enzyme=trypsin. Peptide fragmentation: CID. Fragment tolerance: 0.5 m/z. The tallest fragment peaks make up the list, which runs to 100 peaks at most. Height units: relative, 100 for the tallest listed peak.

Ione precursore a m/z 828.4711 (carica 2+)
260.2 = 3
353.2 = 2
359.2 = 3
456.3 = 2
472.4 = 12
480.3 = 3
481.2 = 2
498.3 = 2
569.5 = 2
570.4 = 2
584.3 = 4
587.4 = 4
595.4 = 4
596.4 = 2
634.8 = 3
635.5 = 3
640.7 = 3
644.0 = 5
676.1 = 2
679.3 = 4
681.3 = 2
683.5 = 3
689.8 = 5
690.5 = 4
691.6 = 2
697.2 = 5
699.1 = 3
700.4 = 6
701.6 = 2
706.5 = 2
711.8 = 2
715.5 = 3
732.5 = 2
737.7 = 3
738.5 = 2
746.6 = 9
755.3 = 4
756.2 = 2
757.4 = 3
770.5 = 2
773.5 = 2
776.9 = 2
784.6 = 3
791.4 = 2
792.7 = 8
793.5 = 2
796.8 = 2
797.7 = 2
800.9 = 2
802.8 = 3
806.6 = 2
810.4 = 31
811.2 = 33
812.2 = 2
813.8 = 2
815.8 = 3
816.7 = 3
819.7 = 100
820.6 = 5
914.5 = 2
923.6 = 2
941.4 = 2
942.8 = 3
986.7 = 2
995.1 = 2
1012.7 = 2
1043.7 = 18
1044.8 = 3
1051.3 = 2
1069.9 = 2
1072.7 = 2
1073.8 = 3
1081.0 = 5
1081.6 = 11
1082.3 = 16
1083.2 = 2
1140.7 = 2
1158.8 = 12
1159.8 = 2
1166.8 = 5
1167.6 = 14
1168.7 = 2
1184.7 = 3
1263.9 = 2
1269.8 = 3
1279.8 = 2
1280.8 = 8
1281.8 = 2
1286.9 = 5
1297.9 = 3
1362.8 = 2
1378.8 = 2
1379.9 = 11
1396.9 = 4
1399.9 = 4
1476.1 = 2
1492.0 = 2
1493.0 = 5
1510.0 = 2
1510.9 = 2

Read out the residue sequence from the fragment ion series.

The precursor's neutral mass is 1654.928 Da, given m/z 828.4711 and charge 2+.

Here is the y series, read from the C-terminus and starting from water plus a proton (19.018):
y2 260.2: +241.2 = a gap consistent with K/Q + L/I
y3 359.2: +99.0 = V
y4 472.4: +113.2 = L/I
y5 587.4: +115.0 = D
y6 715.5: +128.1 = K/Q
y8 942.8: +227.3 = a gap consistent with A + R, or K/Q + V, or L/I + N
y9 1043.7: +100.9 = T
y10 1158.8: +115.1 = D
y11 1286.9: +128.1 = K/Q
y12 1399.9: +113.0 = L/I
Taking the last y ion from MH+ leaves 256.0 = a mass that would fit K/Q + K/Q

b series read N-terminus first; origin at a proton (1.007):
b 941.4: +940.4 = an unread stretch
b 1184.7: +243.3 = a gap consistent with D + K/Q, or E + N, or G + W, or R + S
b 1297.9: +113.2 = L/I
b 1396.9: +99.0 = V
Gap from the last b ion to MH+ - H2O: 241.0 = a gap consistent with K/Q + L/I

Result: {256.0}L(K/Q)DT{227.3}(K/Q)DLV{241.2}, incomplete where a mass is shown. Any L could be I.

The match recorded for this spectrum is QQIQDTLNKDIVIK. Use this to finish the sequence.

QQ accounts for the 256.0 gap (calc. 256.117).
LN accounts for the 227.3 gap (calc. 227.127).
IK accounts for the 241.2 gap (calc. 241.179).
The peptide's calculated mass is 1654.925 Da.

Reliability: 0.99
Assignments:
- y2, 260.2
- y3, 359.2
- y4, 472.4
- b4-H2O, 480.3
- y5-NH3, 570.4
- y5, 587.4
- b5-H2O, 595.4
- y11^2, 644.0
- y6, 715.5
- b13-H2O^2, 746.6
- b7-NH3, 810.4
- p-H2O^2, 819.7
- b8, 941.4
- y8, 942.8
- y9, 1043.7
- y9 M+1, 1044.8
- y10-H2O, 1140.7
- y10, 1158.8
- y10 M+1, 1159.8
- b10-H2O, 1166.8
- b10-NH3, 1167.6
- b10-NH3 M+1, 1168.7
- b10, 1184.7
- b11-NH3, 1280.8
- b11-NH3 M+1, 1281.8
- y11, 1286.9
- b11, 1297.9
- b12-H2O, 1378.8
- b12-NH3, 1379.9
- b12, 1396.9
- y12, 1399.9
- b13-NH3, 1493.0